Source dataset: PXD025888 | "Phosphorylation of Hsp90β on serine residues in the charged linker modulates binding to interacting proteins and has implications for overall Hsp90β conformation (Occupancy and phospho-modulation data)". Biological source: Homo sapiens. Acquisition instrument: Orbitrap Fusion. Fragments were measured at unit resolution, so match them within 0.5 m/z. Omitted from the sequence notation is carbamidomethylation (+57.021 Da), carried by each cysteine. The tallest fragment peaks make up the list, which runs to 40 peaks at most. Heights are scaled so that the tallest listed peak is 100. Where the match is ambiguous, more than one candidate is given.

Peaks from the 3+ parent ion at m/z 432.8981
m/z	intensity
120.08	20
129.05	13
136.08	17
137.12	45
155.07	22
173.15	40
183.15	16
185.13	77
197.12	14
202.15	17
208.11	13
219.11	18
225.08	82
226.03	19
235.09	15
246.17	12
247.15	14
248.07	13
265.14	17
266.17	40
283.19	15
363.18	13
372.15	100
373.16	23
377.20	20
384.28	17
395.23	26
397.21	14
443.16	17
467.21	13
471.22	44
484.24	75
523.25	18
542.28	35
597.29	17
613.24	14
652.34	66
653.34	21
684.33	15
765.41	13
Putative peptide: SHFVAASLSNQK[Label:13C(6)15N(2)], almost certain, 99%
Explained intensity: 55% | Protein: ATP-dependent RNA helicase DDX42 (DDX42, Q86XP3)
Ion assignments:
120.08 → F immonium
137.12 → y1-H2O
155.07 → y1
197.12 → a2
225.08 → b2
265.14 → y2-H2O
266.17 → y2-NH3
283.19 → y2
372.15 → b3
373.16 → b3 13C
397.21 → y3
467.21 → y4-NH3
471.22 → b4
484.24 → y4
542.28 → b5
597.29 → y5
613.24 → b6
684.33 → y6